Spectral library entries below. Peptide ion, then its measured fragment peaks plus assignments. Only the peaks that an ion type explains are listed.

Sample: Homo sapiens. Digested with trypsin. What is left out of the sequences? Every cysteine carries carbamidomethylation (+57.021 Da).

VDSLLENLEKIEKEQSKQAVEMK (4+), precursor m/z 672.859
187.108,0.58 = a2
201.123,0.35 = internal SL
215.102,0.92 = b2
215.139,0.13 = internal LE-CO
243.134,0.24 = internal LE
278.153,0.62 = y2
284.124,0.29 = b3-H2O
298.139,0.24 = internal DSL-H2O
302.134,0.36 = b3
316.149,0.22 = internal DSL
357.176,0.15 = internal LEN
407.195,0.16 = y3
705.347,0.46 = y6
721.043,0.38 = y18+++
753.390,0.17 = b7-H2O
758.738,0.83 = y19+++
774.400,0.24 = y13++
796.423,0.38 = y20+++
825.447,0.78 = y21+++
863.775,1.00 = y22+++
902.979,0.34 = y15++
903.468,0.21 = y8-NH3
1008.016,0.16 = y17-NH3++
1016.540,0.41 = y17++
1081.057,0.34 = y18++
1081.563,0.56 = y18++ isotope
1137.592,0.22 = y19++
Assignment confidence: 0.99

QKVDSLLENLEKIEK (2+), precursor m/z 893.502
129.102,0.50 = y1-H2O
130.087,0.04 = y1-NH3
147.113,0.11 = y1
239.150,0.46 = b2-H2O
240.134,0.44 = b2-NH3
257.161,0.08 = b2
258.145,0.18 = y2-H2O
276.155,0.19 = y2
338.219,0.06 = b3-H2O
339.203,0.12 = b3-NH3
356.229,0.26 = b3
389.239,0.16 = y3
453.244,0.12 = b4-H2O
454.230,0.17 = b4-NH3
471.257,0.05 = b4
517.335,0.18 = y4
646.376,0.07 = y5
653.360,0.05 = b6-H2O
654.351,0.07 = b6-NH3
746.922,0.04 = b13-H2O++
759.458,0.07 = y6
765.423,0.05 = y13++
766.442,0.05 = b7-H2O
767.424,0.05 = b7-NH3
784.450,0.05 = b7
811.438,0.08 = b14-H2O++
811.943,0.10 = b14-NH3++
820.444,0.07 = b14++
829.466,0.06 = y14++
873.512,0.18 = y7
884.496,0.51 = precursor-H2O++
884.992,1.00 = precursor-NH3++
1002.547,0.23 = y8
1010.522,0.04 = b9-NH3
1115.636,0.27 = y9
1123.600,0.05 = b10-NH3
1228.707,0.11 = y10
1252.646,0.07 = b11-NH3
1269.662,0.04 = b11
1315.747,0.22 = y11
1380.734,0.05 = b12-NH3
1430.769,0.26 = y12
1493.820,0.06 = b13-NH3
1511.823,0.05 = y13-H2O
1529.851,0.28 = y13
Assignment confidence: 0.99